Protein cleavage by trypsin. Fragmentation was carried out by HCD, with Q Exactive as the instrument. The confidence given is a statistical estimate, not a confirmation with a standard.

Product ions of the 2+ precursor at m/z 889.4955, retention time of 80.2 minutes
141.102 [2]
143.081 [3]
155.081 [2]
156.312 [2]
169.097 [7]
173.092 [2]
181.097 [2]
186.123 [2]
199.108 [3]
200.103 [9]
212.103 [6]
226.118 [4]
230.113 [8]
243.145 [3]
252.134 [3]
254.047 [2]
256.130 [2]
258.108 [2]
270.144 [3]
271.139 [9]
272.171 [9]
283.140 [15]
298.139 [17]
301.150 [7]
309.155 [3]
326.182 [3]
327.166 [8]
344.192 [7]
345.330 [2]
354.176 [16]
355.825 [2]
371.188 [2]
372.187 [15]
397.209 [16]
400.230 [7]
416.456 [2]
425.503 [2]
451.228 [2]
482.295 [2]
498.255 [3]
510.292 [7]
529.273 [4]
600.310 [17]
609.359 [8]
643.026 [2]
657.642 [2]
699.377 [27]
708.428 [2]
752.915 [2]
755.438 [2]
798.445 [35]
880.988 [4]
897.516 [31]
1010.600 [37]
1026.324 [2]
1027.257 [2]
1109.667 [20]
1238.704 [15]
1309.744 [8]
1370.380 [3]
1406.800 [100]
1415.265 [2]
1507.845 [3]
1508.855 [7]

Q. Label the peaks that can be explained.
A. 141.10: int(PA-CO); 143.08: b2; 155.08: int(AT-H2O); 169.10: int(PA); 173.09: int(AT); 181.10: int(TP-H2O); 199.11: int(TP); 200.10: b3; 212.10: int(GAT-H2O); 226.12: int(QP); 230.11: int(GAT); 243.15: a4; 252.13: int(ATP-H2O); 258.11: int(EQ); 270.14: int(ATP); 271.14: b4; 272.17: y2; 298.14: int(PAE); 301.15: int(AGAT); 327.17: int(GATP); 344.19: a5; 354.18: b5-H2O; 372.19: b5; 397.21: int(PAEV); 400.23: y3; 451.23: b6-H2O; 510.29: int(PAEVL); 529.27: y4; 600.31: y5; 609.36: int(PAEVLV); 699.38: y6; 798.45: y7; 880.99: p-NH3²⁺; 897.52: y8; 1010.60: y9; 1109.67: y10; 1238.70: y11; 1309.74: y12; 1406.80: y13; 1507.85: y14

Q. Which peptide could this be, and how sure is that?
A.
1. AAGATPAEVLVVVAEQPR [99%]

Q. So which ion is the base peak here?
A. The annotation at m/z 1406.800 is y13, which stands for the last 13 residues (PAEVLVVVAEQPR), charge 1+.

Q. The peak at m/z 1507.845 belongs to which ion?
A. Ion y14 is the peak at m/z 1507.845: the last 14 residues (TPAEVLVVVAEQPR), charge 1+.